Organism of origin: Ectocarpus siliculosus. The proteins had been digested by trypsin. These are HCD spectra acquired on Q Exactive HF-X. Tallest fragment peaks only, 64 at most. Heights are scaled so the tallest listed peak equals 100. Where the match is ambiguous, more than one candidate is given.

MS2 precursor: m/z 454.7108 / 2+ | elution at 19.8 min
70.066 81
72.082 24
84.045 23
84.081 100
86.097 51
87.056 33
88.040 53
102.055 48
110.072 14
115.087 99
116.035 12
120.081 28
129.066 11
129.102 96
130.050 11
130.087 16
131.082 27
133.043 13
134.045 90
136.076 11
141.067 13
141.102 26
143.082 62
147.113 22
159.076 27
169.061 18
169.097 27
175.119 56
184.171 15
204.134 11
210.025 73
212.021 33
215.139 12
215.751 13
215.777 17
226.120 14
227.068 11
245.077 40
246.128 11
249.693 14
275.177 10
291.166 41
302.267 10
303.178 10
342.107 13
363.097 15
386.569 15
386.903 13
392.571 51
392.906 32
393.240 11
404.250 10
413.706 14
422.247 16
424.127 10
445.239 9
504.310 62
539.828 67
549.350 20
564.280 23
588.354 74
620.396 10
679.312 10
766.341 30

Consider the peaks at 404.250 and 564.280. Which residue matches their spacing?
Observed difference: 160.030. Matching residue: cysteine (C) with carbamidomethylation. Residue mass: 160.031.

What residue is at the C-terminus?
That is lysine (K).

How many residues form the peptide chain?
The peptide is 9 residues long.

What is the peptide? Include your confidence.
AASDC(cam)ISGK, firm

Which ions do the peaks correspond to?
immonium K-NH3 at 84.08; a(2) at 115.09; y(1)-H2O at 129.10; b(2) at 143.08; immonium D at 88.04; immonium L/I at 86.10; y(3) at 291.17; y(7) at 766.34; y(5) at 564.28; y(1) at 147.11; y(1)-NH3 at 130.09; immonium C(cam) at 133.04; y(2) at 204.13; y(6) at 679.31; y(4) at 404.25